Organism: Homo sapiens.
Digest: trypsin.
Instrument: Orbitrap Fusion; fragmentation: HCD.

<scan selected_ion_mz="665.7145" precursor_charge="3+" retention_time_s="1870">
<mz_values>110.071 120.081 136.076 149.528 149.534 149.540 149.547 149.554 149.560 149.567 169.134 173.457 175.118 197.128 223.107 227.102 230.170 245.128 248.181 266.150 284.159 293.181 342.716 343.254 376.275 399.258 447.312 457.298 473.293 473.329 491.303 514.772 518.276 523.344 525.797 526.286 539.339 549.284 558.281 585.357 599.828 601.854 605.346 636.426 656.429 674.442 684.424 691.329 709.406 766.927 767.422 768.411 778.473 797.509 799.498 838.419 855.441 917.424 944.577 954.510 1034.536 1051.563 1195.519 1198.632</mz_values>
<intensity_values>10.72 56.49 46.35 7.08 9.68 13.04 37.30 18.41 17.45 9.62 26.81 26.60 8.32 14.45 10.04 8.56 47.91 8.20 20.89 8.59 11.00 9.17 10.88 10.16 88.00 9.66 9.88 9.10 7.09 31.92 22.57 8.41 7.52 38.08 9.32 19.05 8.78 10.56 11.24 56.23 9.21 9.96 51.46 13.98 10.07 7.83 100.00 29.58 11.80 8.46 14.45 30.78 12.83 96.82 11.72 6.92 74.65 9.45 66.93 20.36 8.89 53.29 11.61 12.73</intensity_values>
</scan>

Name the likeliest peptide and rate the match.
  (+229.16)-LNQVIFPVSYNDK(+229.16) - confident

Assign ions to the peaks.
{"684.42": "b4", "797.51": "b5", "376.28": "y1", "855.44": "y5", "944.58": "b6", "120.08": "imm F", "585.36": "b3", "1051.56": "y7", "605.35": "y3", "230.17": "whole tag", "136.08": "imm Y", "768.41": "y4", "169.13": "int PV-CO", "491.30": "y2", "954.51": "y6", "526.29": "y7²⁺", "197.13": "int PV", "1198.63": "y8", "284.16": "int PVS", "343.25": "b1", "656.43": "a4", "457.30": "b2", "1034.54": "y7-NH3", "266.15": "int PVS-H2O", "245.13": "int FP", "473.29": "y2-H2O", "838.42": "y5-NH3"}

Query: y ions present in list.
y1, y2, y3, y4, y5, y6, y7 and y8.